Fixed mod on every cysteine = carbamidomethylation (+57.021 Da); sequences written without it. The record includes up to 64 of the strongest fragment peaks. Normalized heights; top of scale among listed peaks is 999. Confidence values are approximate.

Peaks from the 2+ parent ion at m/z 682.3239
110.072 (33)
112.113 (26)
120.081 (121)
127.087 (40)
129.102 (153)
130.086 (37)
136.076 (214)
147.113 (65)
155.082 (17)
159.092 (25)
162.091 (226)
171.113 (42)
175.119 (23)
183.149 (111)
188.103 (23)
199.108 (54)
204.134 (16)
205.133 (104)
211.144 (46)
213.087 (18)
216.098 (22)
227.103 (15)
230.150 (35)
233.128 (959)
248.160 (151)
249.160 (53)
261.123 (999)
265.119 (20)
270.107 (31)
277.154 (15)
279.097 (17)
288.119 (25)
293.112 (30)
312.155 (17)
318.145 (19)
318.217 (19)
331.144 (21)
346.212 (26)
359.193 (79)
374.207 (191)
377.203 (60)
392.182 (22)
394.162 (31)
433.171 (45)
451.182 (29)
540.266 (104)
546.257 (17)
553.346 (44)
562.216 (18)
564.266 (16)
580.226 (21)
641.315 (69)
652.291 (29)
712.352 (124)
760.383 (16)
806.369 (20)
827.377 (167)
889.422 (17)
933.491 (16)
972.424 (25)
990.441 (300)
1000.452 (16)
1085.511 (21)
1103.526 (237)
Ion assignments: {"y_1 +R": 175.119, "y_6": 712.352, "y_8 +DY": 990.441, "y_9 +L": 1103.526, "b_2 +M(ox)L": 261.123, "b_3 +L": 374.207, "b_5 +DY": 652.291, "y_8-H2O": 972.424, "y_9-H2O": 1085.511, "a_2": 233.128, "a_3": 346.212, "internal DY": 279.097, "internal LDY": 392.182, "Y immonium": 136.076}
Best candidate: M(ox)LLDYSVYMGR (likely) / M(ox)LLYDSVYMGR (unlikely)
The order of two neighbouring residues is in doubt.
Observed mass: 1362.633 Da

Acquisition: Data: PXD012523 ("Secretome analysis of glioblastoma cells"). Source organism: Homo sapiens. Recorded for this sample: strain: LN308 glioblastoma cell line; material: conditioned medium (secretome); medium: serum-free DMEM; extract: ethanol-precipitated proteins, tryptic digest. Proteins were proteolysed with trypsin. Precursors were fragmented using HCD; instrument: Q Exactive.